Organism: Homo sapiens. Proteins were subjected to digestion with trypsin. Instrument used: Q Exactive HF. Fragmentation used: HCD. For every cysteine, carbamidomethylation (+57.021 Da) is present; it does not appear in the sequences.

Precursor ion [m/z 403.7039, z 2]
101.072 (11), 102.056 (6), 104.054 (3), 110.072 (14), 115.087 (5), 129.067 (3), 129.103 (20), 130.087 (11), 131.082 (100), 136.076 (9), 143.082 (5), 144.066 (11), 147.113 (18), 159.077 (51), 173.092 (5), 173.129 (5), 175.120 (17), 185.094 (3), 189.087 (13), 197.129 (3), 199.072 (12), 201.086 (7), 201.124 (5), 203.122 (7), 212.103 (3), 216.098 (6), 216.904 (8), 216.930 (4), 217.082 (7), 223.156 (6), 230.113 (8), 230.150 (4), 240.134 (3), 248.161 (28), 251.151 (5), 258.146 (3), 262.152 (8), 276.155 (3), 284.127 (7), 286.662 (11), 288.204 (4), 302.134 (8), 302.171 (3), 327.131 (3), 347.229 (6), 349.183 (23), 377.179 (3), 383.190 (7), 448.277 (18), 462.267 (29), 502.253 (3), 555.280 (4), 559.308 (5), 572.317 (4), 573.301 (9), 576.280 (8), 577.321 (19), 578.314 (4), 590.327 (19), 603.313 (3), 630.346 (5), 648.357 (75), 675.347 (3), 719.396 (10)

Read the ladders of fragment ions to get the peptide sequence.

Neutral mass 805.393 Da (precursor m/z 403.7039, 2+).

y series, C-terminal end first, starting from the mass of water plus a proton (19.018):
y1 175.120: +156.102 = R
y2 262.152: +87.032 = S
y3 349.183: +87.031 = S
y4 462.267: +113.084 = L/I
y5 590.327: +128.060 = Q
The last y ion falls 216.07 short of MH+, which corresponds to a gap that fits D + T, or E + S (order open)

These steps get as far as [216.07]QLSSR, leaving the gaps open. L = Leu or Ile.

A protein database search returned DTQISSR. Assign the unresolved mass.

- DT: calculated 216.075, observed 216.07
Peptide mass: 805.393 Da (calculated).

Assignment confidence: 99%
Explained peaks:
101.072,immonium Q
175.120,y1
189.087,a2
199.072,b2-H2O
217.082,b2
262.152,y2
286.662,y5-H2O++
327.131,b3-H2O
349.183,y3
462.267,y4
572.317,y5-H2O
573.301,y5-NH3
590.327,y5